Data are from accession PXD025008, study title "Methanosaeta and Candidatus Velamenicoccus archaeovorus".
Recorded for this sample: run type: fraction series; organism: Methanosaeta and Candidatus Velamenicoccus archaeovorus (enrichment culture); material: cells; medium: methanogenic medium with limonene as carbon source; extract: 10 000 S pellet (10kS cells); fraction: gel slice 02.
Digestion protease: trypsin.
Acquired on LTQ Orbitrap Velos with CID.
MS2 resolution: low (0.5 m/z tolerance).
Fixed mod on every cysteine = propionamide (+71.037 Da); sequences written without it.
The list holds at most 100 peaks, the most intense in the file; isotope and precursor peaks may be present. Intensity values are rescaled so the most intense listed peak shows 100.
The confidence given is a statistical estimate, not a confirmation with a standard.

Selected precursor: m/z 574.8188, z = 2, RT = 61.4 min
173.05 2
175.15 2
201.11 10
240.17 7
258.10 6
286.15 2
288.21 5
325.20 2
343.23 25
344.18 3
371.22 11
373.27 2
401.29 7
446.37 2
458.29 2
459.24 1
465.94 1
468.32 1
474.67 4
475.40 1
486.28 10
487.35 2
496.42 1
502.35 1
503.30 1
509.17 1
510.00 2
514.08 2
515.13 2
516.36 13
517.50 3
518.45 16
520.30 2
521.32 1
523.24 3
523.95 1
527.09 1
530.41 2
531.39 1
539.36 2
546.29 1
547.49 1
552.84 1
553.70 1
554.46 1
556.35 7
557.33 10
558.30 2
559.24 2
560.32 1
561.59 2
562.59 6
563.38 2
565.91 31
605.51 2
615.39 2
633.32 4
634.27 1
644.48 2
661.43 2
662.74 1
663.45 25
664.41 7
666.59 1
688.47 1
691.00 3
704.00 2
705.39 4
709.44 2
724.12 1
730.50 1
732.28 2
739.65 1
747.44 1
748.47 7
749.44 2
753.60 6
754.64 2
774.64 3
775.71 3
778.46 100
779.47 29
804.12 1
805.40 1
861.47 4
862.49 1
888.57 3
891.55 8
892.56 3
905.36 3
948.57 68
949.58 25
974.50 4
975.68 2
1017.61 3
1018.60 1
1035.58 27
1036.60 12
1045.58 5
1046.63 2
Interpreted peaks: y2 +IR 288.21; y3 +I 401.29; y4 +D 516.36; y5 +F 663.45; y6 +D 778.46; y7 +I 891.55; y8 +G 948.57; y9 +S 1035.58; y9^2 518.45; b2 +IS 201.11; b3 +G 258.10; b4 +I 371.22; b5 +D 486.28; b6 +F 633.32; b7 +D 748.47; b8 +I 861.47; b9 +I 974.50; y9-H2O 1017.61; b3-H2O 240.17; a4 343.23; parent-H2O^2 565.91; b5 isotope 487.35; y4 isotope 517.50; b6 isotope 634.27; y5 isotope 664.41; b7 isotope 749.44; y6 isotope 779.47; b8 isotope 862.49; y7 isotope 892.56; y8 isotope 949.58; b9 isotope 975.68; y9 isotope 1036.60
Top candidate: ISGIDFDIIR (prob. 0.99)
Modified residues: none
Formula: C52H85N13O16
Monoisotopic mass: 1147.6237 Da
Explained intensity: 77%
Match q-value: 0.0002
Measured neutral mass: 1147.623 Da
Residues the ladder does not order: none